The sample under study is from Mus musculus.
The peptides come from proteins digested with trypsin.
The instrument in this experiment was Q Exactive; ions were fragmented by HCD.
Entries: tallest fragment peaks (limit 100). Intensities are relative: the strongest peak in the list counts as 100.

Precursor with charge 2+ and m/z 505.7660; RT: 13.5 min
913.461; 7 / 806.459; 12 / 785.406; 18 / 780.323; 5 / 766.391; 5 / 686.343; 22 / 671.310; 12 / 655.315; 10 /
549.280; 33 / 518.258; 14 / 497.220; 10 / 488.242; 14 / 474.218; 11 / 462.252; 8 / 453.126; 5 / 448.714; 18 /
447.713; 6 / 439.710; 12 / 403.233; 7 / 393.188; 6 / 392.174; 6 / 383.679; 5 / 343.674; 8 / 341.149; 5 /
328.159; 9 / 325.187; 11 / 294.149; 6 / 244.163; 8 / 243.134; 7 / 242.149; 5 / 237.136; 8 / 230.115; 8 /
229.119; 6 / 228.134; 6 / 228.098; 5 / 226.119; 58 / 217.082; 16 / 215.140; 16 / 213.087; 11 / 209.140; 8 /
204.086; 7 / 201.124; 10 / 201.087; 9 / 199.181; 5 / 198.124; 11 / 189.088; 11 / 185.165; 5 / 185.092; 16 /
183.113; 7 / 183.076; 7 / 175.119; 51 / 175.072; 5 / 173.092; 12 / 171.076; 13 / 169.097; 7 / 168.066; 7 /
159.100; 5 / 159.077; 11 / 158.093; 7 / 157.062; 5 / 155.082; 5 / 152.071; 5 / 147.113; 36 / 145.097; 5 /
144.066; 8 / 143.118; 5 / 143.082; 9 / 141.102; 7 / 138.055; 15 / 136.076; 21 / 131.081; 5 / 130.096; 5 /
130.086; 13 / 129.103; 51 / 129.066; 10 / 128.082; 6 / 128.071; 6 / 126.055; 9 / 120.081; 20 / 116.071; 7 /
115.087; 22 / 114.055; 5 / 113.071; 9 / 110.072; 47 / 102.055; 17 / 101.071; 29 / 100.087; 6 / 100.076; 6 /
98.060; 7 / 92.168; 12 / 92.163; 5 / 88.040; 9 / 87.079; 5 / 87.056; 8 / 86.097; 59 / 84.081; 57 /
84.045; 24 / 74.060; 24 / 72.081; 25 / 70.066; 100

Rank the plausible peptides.
PQVHPNYR
Confidence: 95%
Other contenders: nothing close

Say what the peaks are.
imm P 70.066 | imm V 72.081 | imm Q-NH3 84.045 | imm N 87.056 | imm Q 101.071 | imm H 110.072 | imm Y 136.076 | y1-NH3 158.093 | y1 175.119 | a2 198.124 | b2 226.119 | b3 325.187 | y5^2+ 343.674 | b4 462.252 | y4 549.280 | y5 686.343 | y6 785.406 | y7 913.461